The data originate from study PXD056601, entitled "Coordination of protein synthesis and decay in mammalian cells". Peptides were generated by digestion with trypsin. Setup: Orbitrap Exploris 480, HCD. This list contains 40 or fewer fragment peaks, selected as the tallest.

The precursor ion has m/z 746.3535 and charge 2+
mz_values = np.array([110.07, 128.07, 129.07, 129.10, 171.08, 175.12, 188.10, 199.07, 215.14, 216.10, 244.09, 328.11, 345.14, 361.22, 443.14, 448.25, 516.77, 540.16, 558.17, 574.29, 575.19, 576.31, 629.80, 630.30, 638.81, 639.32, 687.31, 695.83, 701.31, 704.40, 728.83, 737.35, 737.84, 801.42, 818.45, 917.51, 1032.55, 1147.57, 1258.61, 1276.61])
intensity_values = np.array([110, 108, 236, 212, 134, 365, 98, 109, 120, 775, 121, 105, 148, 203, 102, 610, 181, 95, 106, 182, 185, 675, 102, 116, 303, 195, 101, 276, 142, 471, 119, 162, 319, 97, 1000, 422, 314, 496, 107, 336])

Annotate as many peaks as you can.
818.45 (y7); 216.10 (b2); 576.31 (y5); 448.25 (y4); 1147.57 (y10); 704.40 (y6); 917.51 (y8); 175.12 (y1); 1276.61 (y11); 737.84 (precursor-17(2+)); 1032.55 (y9); 638.81 (y11(2+)); 695.83 (y12(2+)); 361.22 (y3); 575.19 (b5); 574.29 (y10(2+)); 516.77 (y9(2+)); 737.35 (precursor-18(2+)); 345.14 (b3); 244.09 (internal NE); 630.30 (y11-17(2+)); 199.07 (b2-17); 1258.61 (y11-18); 558.17 (b5-17); 328.11 (b3-17); 629.80 (y11-18(2+)); 443.14 (b4-17); 687.31 (y12-17(2+)); 188.10 (a2); 801.42 (y7-17)

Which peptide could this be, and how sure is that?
{"TNEDDVNKQSSVR": 0.99}

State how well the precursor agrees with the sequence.
The theoretical value, m/z 746.3553, yields a relative error of -2.5 ppm.